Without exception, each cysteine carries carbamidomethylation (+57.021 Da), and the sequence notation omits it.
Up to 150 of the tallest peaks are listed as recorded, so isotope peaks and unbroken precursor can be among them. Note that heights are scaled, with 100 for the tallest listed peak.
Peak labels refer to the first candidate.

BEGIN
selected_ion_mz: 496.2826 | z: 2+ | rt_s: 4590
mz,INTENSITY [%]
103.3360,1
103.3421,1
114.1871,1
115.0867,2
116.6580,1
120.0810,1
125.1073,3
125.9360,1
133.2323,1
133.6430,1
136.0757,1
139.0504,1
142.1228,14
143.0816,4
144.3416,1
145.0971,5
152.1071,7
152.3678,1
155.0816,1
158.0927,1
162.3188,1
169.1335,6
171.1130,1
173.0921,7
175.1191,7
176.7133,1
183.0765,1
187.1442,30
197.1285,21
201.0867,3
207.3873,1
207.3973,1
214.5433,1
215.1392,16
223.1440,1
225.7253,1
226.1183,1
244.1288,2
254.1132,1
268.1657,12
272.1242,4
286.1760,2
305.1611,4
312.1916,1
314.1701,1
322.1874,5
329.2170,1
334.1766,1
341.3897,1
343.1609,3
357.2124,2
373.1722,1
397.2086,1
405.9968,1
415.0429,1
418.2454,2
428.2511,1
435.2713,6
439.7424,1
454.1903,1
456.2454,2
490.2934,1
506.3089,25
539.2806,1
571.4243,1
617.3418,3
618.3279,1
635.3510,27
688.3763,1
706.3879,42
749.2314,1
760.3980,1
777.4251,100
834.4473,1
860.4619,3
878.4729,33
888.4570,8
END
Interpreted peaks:
| m/z | ion |
|---|---|
| 175.1191 | y1 +R |
| 322.1874 | y2 +F |
| 435.2713 | y3 +L |
| 506.3089 | y4 +A |
| 635.3510 | y5 +E |
| 706.3879 | y6 +A |
| 777.4251 | y7 +A |
| 878.4729 | y8 +T |
| 439.7424 | y8^2 |
| 215.1392 | b2 +LT |
| 286.1760 | b3 +A |
| 357.2124 | b4 +A |
| 158.0927 | y1-NH3 |
| 305.1611 | y2-NH3 |
| 418.2454 | y3-NH3 |
| 617.3418 | y5-H2O |
| 618.3279 | y5-NH3 |
| 688.3763 | y6-H2O |
| 760.3980 | y7-NH3 |
| 860.4619 | y8-H2O |
| 197.1285 | b2-H2O |
| 268.1657 | b3-H2O |
| 539.2806 | b6-H2O |
| 187.1442 | a2 |
| 329.2170 | a4 |
| 115.0867 | int. AA-CO |
| 143.0816 | int. AA |
| 145.0971 | int. TA-CO |
| 155.0816 | int. TA-H2O |
| 173.0921 | int. TA |
| 183.0765 | int. AE-H2O |
| 201.0867 | int. AE |
| 226.1183 | int. TAA-H2O |
| 244.1288 | int. TAA |
| 254.1132 | int. AAE-H2O |
| 272.1242 | int. AAE |
| 314.1701 | int. EAL |
| 343.1609 | int. AAEA |
| 373.1722 | int. TAAE |
| 120.0810 | imm F |
Sequence: LTAAEALFR (0.99)
Modifications: none; Error: +0.8 ppm; Intensity explained: 86%; Backbone bonds with an ion: 8 of 8; Measured neutral mass: 990.551 Da

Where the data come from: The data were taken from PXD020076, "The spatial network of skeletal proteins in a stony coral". Sample from Stylophora pistillata. The sample: material: skeleton (cleaned skeletal powder); treatment: BS3 cross-linking; extract: EDTA-soluble skeletal organic matrix. Peptides were generated by digestion with trypsin. Spectra from Q Exactive HF.